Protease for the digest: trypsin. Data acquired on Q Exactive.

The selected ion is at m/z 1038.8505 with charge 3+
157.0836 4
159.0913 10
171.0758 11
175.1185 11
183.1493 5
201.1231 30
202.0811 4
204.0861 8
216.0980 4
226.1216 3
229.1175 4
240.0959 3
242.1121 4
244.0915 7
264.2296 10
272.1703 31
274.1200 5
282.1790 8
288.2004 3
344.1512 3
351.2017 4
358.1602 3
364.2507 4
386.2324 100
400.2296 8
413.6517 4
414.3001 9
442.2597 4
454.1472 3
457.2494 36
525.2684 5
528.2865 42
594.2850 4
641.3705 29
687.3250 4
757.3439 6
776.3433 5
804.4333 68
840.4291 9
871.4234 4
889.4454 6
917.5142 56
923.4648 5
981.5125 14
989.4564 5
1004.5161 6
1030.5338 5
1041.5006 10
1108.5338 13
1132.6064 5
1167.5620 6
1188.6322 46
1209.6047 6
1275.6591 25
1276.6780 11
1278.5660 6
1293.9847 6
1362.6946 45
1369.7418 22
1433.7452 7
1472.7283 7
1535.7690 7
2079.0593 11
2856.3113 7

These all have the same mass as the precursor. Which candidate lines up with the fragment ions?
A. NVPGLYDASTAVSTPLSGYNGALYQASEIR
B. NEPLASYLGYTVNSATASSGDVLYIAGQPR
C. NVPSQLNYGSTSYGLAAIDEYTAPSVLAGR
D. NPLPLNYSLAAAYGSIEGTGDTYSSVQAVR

Answer: B
Match counts for b and y ions: 2 for A, 15 for B, 1 for C and 2 for D.

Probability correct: 0.99
Assignments: y(1) at 175.1185, y(2) at 272.1703, y(3) at 400.2296, y(4) at 457.2494, y(5) at 528.2865, y(6) at 641.3705, y(7) at 804.4333, y(8) at 917.5142, y(11) at 1188.6322, y(12) at 1275.6591, y(13) at 1362.6946, y(14) at 1433.7452, b(2) at 244.0915, b(5) at 525.2684, b(10) at 1108.5338, b(6)-H2O at 594.2850, b(7)-H2O at 757.3439, b(8)-NH3 at 871.4234, a(2) at 216.0980, int TV at 201.1231, int NS at 202.0811, int PLA at 282.1790